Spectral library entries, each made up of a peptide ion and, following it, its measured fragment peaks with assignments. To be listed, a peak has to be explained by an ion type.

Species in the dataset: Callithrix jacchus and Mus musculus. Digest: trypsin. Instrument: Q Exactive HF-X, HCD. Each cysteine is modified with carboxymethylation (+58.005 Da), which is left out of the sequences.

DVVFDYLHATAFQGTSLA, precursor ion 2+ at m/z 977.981
136.076	13	imm(Y)
173.128	34	internal SL-CO
187.107	64	a2
201.123	32	internal SL
203.139	21	y2
215.102	100	b2
276.134	22	internal FQ
314.170	54	b3
362.170	12	internal VFD
558.283	9	y6-H2O
739.328	10	b6
852.412	10	b7
961.475	10	a8
989.475	30	b8
1060.508	32	b9
1143.545	15	b10-H2O
1161.555	37	b10
1214.581	32	b11-H2O
1232.591	39	b11
1351.663	10	a12
1379.662	41	b12
1507.721	19	b13
Posterior probability: 99%

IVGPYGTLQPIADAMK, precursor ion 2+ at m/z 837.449
129.102	36	y1-H2O
130.086	29	y1-NH3
136.076	57	imm(Y)
147.113	34	y1
185.165	59	a2
318.146	21	internal GPY
535.253	23	y5
745.392	100	y7
856.417	29	y8-NH3
873.441	23	y8
986.545	27	y9
1087.573	21	y10
1144.600	36	y11
1461.720	26	y14
Posterior probability: 99%

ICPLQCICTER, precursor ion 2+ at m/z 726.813
101.071	22	imm(Q)
175.119	19	y1
183.149	100	internal PL-CO
211.144	54	internal PL
247.110	98	a2
275.105	48	b2
339.201	32	internal PLQ
372.159	12	b3
405.206	13	y3
500.217	11	internal CPLQ
566.221	26	y4
589.754	9	y9²⁺
679.306	19	y5
840.320	58	y6
950.353	10	y7-H2O
951.355	23	y7-NH3
968.378	71	y7
1081.473	30	y8
1178.520	61	y9
Posterior probability: 99%